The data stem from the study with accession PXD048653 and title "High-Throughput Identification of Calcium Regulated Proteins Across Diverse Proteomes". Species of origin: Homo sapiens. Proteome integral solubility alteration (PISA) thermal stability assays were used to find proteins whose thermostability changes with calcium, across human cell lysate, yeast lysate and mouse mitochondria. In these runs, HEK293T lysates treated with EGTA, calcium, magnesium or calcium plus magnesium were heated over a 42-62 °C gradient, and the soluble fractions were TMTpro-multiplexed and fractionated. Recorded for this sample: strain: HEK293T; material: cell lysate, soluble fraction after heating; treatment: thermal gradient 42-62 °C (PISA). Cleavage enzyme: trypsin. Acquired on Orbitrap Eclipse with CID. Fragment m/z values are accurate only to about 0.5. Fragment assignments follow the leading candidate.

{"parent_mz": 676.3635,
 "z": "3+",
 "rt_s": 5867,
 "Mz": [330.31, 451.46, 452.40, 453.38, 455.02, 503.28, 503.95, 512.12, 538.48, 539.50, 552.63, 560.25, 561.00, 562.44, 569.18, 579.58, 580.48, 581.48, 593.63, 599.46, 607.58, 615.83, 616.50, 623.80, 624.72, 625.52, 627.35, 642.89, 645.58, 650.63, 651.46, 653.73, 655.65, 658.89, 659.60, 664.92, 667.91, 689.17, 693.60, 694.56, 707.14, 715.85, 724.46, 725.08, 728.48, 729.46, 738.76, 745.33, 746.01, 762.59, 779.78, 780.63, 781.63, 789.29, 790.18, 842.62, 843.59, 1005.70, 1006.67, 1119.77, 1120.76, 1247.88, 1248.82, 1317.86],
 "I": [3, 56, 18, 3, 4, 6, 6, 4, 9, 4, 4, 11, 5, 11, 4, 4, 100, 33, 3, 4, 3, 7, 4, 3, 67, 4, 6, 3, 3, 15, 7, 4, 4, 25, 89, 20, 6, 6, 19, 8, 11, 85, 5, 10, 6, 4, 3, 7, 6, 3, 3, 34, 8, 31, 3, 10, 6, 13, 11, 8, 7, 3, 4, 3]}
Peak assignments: 451.46 -> y1, 580.48 -> y2, 693.60 -> y3, 780.63 -> y4, 455.02 -> y5(2+), 512.12 -> y6(2+), 593.63 -> y7(2+), 650.63 -> y8(2+), 599.46 -> b2, 728.48 -> b3, 842.62 -> b4, 1119.77 -> b6, 560.25 -> b6(2+), 1247.88 -> b7, 624.72 -> b7(2+), 667.91 -> b8(2+), 724.46 -> b9(2+), 789.29 -> b10(2+), 562.44 -> y2-H2O, 762.59 -> y4-H2O, 658.89 -> b8-H2O(2+), 1005.70 -> b5 or y6-NH3, 581.48 -> y2 13C, 694.56 -> y3 13C, 729.46 -> b3 13C, 781.63 -> y4 13C, 843.59 -> b4 13C
What it could be: {"[TMTpro]-FFENYNQSLEK[TMTpro]": "99%"}
Theoretical neutral mass: 2026.0657 Da
Matched intensity: 56%
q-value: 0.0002
From protein: Superkiller complex protein 3 (SKIC3, Q6PGP7)
Protein positions: 1316-1326
Taxon: Homo sapiens
Observed mass: 2026.069 Da